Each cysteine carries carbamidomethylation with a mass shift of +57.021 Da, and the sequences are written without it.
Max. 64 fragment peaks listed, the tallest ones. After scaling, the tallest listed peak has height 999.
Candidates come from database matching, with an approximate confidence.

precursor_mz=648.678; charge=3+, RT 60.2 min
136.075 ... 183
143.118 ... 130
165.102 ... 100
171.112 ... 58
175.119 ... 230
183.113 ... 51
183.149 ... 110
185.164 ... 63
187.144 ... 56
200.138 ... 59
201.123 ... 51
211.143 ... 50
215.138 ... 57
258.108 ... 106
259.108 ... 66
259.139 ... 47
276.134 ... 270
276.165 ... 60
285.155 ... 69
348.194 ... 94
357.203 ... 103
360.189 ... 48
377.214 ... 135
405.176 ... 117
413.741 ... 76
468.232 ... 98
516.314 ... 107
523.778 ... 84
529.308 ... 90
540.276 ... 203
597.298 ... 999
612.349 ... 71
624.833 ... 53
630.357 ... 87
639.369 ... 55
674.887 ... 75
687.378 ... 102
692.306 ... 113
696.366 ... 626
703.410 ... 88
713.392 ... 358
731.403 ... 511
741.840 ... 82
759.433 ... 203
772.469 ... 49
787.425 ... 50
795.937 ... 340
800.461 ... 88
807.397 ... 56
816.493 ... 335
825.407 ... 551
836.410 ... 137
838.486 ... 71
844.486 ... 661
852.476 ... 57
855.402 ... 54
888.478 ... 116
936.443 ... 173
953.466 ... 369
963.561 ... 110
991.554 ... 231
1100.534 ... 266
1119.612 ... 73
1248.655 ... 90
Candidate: TRGTITTIFQEVGYTTR (confidence 0.99)
Formula: C85H138N24O28 | Intensity explained: 74% | Backbone bonds with an ion: 12 of 16 | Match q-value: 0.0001 | Precursor neutral mass: 1943.012 Da
Assigned peaks: 136.075 -> imm(Y), 175.119 -> y1, 187.144 -> internal TI-CO, 215.138 -> internal TI, 258.108 -> internal QE, 259.139 -> y2-NH3, 276.134 -> internal FQ, 276.165 -> y2, 357.203 -> b7-H2O++, 360.189 -> y3-NH3, 377.214 -> y3, 405.176 -> internal FQE, 413.741 -> b8-H2O++, 468.232 -> y8-H2O++, 529.308 -> b5, 540.276 -> y4, 597.298 -> y5, 612.349 -> b6-H2O, 624.833 -> b11++, 630.357 -> b6, 696.366 -> y6, 703.410 -> a7, 713.392 -> b7-H2O, 731.403 -> b7, 807.397 -> y7-H2O, 816.493 -> a8, 825.407 -> y7, 844.486 -> b8, 936.443 -> y8-NH3, 953.466 -> y8, 963.561 -> a9, 991.554 -> b9, 1100.534 -> y9, 1119.612 -> b10, 1248.655 -> b11

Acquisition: Sample: Moorella thermoacetica ATCC 39073. Conditions of this sample: strain: ATCC 39073; material: spores; treatment: sporulation at 55 °C; medium: meat liver agar; extract: total spore protein extract. The protease here was trypsin. Acquisition details: instrument Exactive Plus, fragmentation HCD.